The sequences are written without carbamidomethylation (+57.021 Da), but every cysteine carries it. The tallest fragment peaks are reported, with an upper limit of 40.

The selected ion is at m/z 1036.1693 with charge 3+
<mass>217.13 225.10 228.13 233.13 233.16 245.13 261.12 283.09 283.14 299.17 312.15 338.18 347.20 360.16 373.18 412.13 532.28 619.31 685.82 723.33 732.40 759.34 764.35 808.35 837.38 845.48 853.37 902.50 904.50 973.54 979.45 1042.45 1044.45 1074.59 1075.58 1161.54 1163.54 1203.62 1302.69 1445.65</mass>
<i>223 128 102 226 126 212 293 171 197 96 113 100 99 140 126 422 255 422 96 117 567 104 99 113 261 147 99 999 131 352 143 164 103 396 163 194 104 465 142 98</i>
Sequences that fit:
* VGASDNLAGGHSTFMVEMVETAGILSNATAR, probability 99%
Monoisotopic mass: 3105.4859 Da
Explained intensity: 61%
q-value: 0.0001
Organism: Nitrospira moscoviensis
Neutral mass: 3105.486 Da
Residues the ladder does not order: V1-A3, S4-G9, G10-H11, S12-M15, V16-E17, N27-A28, T29-R31
Peak identities:
225.10,internal HS
228.13,b3
299.17,internal NLA
347.20,y3
360.16,internal MVE
532.28,y5
619.31,y6
723.33,b15++
732.40,y7
764.35,b16-NH3++
837.38,b17++
845.48,y8
902.50,y9
973.54,y10
979.45,b11
1074.59,y11
1161.54,y22++
1203.62,y12
1302.69,y13
1445.65,b15

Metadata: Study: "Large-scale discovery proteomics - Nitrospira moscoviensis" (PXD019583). The origin of the sample is Nitrospira moscoviensis. Conditions of this sample: run type: fraction series; strain: M-1; genome: NZ_CP011801.1; material: cells; medium: NOB mineral salts medium with nitrite; setting: membrane bioreactor, steady state; extract: soluble protein fraction, high pH reversed-phase fractionated; fraction: high pH fraction 7. The proteins were cleaved with trypsin. These spectra were measured on Q Exactive.